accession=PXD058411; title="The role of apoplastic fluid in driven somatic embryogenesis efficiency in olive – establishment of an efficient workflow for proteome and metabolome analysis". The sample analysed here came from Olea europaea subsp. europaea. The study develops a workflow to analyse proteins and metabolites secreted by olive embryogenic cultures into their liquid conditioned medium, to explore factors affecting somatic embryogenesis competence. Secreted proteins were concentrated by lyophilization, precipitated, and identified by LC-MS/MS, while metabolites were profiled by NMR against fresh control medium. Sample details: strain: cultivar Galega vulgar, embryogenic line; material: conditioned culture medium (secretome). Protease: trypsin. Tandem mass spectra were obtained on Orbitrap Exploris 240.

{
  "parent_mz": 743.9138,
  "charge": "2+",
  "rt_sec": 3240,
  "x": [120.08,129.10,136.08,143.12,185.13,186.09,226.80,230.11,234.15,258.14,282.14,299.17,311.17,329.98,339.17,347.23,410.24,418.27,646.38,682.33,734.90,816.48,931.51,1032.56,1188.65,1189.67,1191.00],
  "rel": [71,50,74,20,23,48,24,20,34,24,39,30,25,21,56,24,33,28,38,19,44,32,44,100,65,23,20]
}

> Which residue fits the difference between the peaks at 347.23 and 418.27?
The gap amounts to 71.04; the matching residue is alanine (A) at residue mass 71.04.

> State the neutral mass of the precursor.
1485.813 Da, from (m/z − 1.00728) × 2.

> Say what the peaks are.
129.10 (y1-H2O), 185.13 (int AL), 186.09 (b2), 234.15 (y2), 258.14 (int GVT), 282.14 (b3-NH3), 299.17 (b3), 339.17 (b4-NH3), 347.23 (y3), 418.27 (y4), 646.38 (y6), 734.90 (p-H2O++), 816.48 (y8), 931.51 (y9), 1032.56 (y10), 1188.65 (y12)

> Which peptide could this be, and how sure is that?
  QGLGVTDAVLDALSK (very strong)

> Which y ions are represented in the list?
y2, y3, y4, y6, y8, y9, y10 and y12.